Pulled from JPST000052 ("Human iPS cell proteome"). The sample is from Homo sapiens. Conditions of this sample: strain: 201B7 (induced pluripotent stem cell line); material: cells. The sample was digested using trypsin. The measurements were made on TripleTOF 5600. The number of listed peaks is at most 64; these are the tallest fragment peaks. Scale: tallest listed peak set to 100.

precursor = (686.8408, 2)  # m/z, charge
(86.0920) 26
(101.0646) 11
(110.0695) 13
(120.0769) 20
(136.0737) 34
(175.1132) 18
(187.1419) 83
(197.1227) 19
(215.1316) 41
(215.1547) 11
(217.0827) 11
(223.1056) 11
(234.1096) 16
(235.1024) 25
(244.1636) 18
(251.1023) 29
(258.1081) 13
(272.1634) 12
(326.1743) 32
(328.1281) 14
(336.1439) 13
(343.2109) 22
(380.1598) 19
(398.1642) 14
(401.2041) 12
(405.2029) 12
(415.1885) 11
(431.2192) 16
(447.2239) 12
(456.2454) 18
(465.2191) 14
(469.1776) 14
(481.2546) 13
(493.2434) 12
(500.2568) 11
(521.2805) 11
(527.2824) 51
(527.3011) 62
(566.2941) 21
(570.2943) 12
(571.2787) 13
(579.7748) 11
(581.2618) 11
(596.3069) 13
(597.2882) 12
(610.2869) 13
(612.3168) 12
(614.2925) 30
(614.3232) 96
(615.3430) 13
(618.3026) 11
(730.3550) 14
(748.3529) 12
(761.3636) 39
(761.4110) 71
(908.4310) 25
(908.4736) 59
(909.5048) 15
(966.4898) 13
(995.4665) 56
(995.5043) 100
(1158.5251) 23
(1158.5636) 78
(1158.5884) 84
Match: TLYSFFSPSPAR - confident, 99%
Modifications: none
Backbone bonds with an ion: 7 of 11
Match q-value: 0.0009
Protein's organism: Homo sapiens
Neutral mass: 1371.667 Da
Order not fixed by the main ion series: T1-L2, P8-S9, P10-R12
Assigned peaks: 343.2109 (y3), 527.3011 (y5), 614.3232 (y6), 761.4110 (y7), 908.4736 (y8), 995.5043 (y9), 1158.5636 (y10), 579.7748 (y10^2), 612.3168 (b5), 596.3069 (y6-H2O), 597.2882 (y6-NH3), 571.2787 (y10-NH3^2), 447.2239 (b4-H2O), 187.1419 (a2), 136.0737 (imm Y)